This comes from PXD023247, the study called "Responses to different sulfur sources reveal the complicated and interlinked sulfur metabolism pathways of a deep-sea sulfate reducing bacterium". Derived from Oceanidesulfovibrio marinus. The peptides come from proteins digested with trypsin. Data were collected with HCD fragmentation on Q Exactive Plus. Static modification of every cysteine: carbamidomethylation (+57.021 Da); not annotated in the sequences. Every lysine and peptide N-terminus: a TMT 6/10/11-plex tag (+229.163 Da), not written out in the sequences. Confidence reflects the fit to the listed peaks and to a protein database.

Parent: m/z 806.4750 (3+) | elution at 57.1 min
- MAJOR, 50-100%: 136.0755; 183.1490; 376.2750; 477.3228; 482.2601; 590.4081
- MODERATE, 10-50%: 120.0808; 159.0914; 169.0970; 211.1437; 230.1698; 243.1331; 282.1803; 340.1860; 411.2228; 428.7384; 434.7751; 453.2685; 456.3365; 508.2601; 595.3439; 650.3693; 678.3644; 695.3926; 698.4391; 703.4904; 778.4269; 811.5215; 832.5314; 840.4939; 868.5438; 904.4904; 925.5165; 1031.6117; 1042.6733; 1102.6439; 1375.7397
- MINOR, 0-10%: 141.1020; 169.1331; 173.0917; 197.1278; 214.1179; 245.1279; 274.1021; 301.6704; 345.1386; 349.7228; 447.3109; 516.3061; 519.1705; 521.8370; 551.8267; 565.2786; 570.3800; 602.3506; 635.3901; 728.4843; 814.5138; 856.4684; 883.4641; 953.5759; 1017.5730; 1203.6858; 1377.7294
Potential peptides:
* ILNQLGYATGDPIELLTK, very strong
Chemical formula: C105[13C]8H187N23[15N]2O32 | Monoisotopic mass: 2416.3983 Da | Precursor mass error: +2.0 ppm | Share of listed intensity explained: 55% | Backbone bonds with an ion: 14 of 17 | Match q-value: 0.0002 | From protein: Beta-phosphoglucomutase (DQK91_13155, A0A6P1ZF19)
Labelled peaks:
ion	m/z
immonium Y	136.0755
internal AT	173.0917
internal PI-CO	183.1490
internal PI	211.1437
cleaved tag	230.1698
internal IE	243.1331
internal TGD	274.1021
internal PIE	340.1860
internal ATGD	345.1386
y1	376.2750
internal PIEL	453.2685
b2	456.3365
y2	477.3228
y7++	521.8370
b3	570.3800
y3	590.4081
b4	698.4391
y4	703.4904
b5	811.5215
y5	832.5314
b6	868.5438
b7	1031.6117
y7	1042.6733
b8	1102.6439
b9	1203.6858
b11	1375.7397